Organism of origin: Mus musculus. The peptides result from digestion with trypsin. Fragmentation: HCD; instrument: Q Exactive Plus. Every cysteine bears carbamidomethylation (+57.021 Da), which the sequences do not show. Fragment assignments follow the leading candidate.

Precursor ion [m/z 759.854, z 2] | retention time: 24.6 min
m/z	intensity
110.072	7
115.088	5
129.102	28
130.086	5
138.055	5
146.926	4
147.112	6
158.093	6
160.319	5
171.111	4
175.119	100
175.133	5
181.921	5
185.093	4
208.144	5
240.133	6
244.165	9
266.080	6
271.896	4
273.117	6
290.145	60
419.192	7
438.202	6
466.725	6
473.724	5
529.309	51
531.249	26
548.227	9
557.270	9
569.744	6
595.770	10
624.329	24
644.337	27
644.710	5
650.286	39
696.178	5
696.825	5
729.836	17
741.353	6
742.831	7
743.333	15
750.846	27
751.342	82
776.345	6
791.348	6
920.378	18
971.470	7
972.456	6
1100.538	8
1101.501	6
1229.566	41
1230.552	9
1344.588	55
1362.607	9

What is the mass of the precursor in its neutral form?
Applying (m/z − 1.00728) × 2 yields 1517.693 Da.

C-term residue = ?
Arginine [R].

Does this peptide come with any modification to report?
None to report.

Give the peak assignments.
158.09 y1-NH3, 175.12 y1, 273.12 y2-NH3, 290.15 y2, 419.19 y3, 466.73 y7^2+, 531.25 y8^2+, 548.23 y4, 595.77 y9^2+, 750.85 prec-H2O^2+, 751.34 prec-NH3^2+, 776.35 y6, 971.47 b8, 1100.54 b9, 1229.57 b10, 1344.59 b11

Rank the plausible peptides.
1. KAEEERVEEEDR (firm)

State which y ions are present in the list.
y1, y2, y3, y4, y6, y7, y8 and y9.

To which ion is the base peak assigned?
At m/z 175.119 the ion is y1, which denotes the last residue (R), charge 1+.